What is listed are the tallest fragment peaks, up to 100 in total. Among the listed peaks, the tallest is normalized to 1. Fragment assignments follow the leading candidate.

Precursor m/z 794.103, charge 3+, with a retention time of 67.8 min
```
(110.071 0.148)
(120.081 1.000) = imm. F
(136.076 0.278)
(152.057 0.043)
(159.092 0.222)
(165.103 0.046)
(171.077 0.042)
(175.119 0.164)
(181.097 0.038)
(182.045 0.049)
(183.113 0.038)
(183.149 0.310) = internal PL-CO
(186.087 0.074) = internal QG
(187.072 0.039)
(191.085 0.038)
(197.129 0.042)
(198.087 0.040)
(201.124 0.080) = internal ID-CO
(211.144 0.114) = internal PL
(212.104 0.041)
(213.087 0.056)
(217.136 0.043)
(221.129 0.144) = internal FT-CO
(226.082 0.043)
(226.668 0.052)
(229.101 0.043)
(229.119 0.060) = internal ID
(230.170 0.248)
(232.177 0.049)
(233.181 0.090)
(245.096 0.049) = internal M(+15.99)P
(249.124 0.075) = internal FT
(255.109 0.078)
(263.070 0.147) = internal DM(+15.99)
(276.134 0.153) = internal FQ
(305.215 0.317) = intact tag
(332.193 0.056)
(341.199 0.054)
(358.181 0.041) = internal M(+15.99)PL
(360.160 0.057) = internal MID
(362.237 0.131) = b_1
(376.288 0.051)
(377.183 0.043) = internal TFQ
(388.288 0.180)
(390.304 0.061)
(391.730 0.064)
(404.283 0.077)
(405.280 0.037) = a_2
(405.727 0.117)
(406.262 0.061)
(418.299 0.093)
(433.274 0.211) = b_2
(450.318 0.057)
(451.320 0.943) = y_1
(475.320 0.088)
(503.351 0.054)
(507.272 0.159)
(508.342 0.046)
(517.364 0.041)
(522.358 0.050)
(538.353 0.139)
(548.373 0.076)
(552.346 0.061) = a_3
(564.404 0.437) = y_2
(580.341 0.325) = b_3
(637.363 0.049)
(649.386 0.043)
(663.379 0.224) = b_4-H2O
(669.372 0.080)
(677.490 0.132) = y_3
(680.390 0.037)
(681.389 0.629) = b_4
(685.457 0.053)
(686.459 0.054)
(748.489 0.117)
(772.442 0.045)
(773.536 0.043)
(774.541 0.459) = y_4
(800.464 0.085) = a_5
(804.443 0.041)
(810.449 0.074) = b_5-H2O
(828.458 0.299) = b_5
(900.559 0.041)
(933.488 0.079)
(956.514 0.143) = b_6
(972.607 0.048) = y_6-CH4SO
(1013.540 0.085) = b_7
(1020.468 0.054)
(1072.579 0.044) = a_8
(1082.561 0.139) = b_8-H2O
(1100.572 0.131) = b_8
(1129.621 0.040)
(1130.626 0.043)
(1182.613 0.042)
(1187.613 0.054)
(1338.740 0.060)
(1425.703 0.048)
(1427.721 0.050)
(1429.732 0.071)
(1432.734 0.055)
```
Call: (+304.21)-GAFTFQGSMIDM(+15.99)PLLK(+304.21)
Posterior probability: 65%
Other possibilities: (+304.21)-GAFTFQGSM(+15.99)IDMPLLK(+304.21) (35%)
The fragments leave the site open.
Species: Homo sapiens

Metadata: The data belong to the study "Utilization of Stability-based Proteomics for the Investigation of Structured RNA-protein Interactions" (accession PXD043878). Source organism: Homo sapiens. Experimental condition: strain: LNCaP; material: nuclear lysate. Protease for the digest: trypsin. The fragmentation method was HCD, and the measurements were made on Orbitrap Exploris 480.